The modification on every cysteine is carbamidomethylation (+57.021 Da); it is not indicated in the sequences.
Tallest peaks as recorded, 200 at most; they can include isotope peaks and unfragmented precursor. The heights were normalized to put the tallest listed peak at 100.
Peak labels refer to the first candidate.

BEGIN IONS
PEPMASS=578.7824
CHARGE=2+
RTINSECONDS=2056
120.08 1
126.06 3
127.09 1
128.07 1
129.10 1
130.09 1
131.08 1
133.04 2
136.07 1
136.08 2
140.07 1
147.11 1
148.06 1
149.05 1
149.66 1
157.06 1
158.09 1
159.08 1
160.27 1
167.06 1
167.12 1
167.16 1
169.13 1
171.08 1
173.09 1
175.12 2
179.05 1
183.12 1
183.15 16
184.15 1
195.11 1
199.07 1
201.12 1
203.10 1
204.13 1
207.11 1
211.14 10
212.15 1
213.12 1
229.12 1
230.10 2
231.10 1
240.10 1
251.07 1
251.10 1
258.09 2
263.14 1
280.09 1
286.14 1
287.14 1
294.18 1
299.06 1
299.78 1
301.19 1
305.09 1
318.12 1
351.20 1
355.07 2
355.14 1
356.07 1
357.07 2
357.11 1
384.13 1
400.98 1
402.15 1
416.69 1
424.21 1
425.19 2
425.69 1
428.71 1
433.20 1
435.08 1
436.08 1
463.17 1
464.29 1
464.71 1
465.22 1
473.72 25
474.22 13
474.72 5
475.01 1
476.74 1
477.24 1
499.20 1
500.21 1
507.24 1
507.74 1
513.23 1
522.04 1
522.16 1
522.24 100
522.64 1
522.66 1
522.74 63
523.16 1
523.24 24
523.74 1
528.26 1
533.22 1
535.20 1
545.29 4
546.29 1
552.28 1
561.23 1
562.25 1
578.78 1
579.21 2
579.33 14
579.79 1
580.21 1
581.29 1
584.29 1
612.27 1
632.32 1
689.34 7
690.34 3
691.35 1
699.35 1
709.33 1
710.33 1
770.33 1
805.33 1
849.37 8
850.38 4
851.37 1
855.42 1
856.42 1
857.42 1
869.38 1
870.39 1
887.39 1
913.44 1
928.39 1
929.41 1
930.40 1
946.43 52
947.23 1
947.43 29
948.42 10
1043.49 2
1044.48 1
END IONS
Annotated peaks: y1 +R (175.12), y4 +PLC (545.29), y5 +S (632.32), y6 +G (689.34), y7 +C (849.37), y7^2 (425.19), y8 +P (946.43), y8^2 (473.72), y9 +P (1043.49), y9^2 (522.24), b2 +IP (211.14), b7 (709.33), y1-17 (158.09), y2-17 (318.12), y4-17 (528.26), y8-17 (929.41), y8-18^2 (464.71), y9-18^2 (513.23), b5-18 (507.24), a2 (183.15), internal PP-28 (167.12), internal PP (195.11), internal PC-28 (230.10), internal PC (258.09), internal CGS (305.09), internal PPC (355.14), internal PCGS (402.15), internal PPCGS (499.20), immonium C(cam) (133.04), a2+i (184.15), b2+i (212.15), internal PC-28+i (231.10), y7^2+i (425.69), y8-18^2+i (465.22), y8^2+i (474.22), y8^2+2i (474.72), y9^2+i (522.74), y9^2+2i (523.24), y9^2+3i (523.74), y4+i (546.29), y6+i (690.34), b7+i (710.33), y7+i (850.38), y8-17+i (930.40), y8+i (947.43), y8+2i (948.42)
Putative peptide: IPPCGSPLCR
Certainty: near certain, 99%
Not ruled out: none found
Calculated monoisotopic mass: 1155.5529 Da; Bond coverage: 8 of 9; Measured neutral mass: 1155.550 Da; Order not shown by the fragments: L8-C9

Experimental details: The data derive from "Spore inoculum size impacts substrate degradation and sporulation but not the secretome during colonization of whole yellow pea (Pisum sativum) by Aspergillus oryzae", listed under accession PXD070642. Organisms in this study: Lathyrus oleraceus and Aspergillus oryzae RIB40. The protease here was trypsin. Instrument of acquisition: Orbitrap Exploris 480.